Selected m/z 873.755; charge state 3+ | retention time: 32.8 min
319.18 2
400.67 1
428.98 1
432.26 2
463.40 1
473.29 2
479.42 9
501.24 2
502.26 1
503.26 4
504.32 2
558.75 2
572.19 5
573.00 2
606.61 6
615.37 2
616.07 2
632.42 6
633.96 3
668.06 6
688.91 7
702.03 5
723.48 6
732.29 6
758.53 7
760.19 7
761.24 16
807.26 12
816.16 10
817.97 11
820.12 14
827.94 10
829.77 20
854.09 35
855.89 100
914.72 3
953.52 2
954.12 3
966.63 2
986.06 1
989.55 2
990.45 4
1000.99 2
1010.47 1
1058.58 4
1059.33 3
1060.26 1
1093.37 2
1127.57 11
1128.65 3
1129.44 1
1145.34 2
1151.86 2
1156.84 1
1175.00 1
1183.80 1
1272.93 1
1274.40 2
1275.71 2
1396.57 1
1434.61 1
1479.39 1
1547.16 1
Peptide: [TMT6plex]-RDLLTEGQSFSS[Phospho]LDEEALGSR, 0.75; alternatively [TMT6plex]-RDLLTEGQSFS[Phospho]SLDEEALGSR, 0.20
Protein: Phosphatidylinositol 4-phosphate 5-kinase type-1 beta (PIP5K1B, O14986)
Position in protein: 437-457
Precursor neutral mass: 2618.243 Da
Fragment ions (top candidate):
mz,ion
432.26,y4
479.42,b6 2+
501.24,b2
503.26,y5
504.32,y5 iso1
632.42,y6
688.91,b10 2+
723.48,b11-H2O 2+
732.29,b11 2+
761.24,y7
807.26,b12-H2O 2+ or b12-NH3 2+
816.16,b12 2+
1058.58,y10-H3PO4

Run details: organism=Homo sapiens. Sample details: strain: ALL-5 primary acute lymphoblastic leukemia cells; material: cells (G1 phase, elutriated); health: acute lymphoblastic leukemia; medium: Iscove's Modified Dulbecco's Medium with supplements; extract: phosphopeptide enriched (TiO2 and Fe-NTA). Peptides were generated by digestion with trypsin. The mass spectrometer used for acquisition was Orbitrap Fusion Lumos. Expect fragment mass errors of up to 0.5 m/z.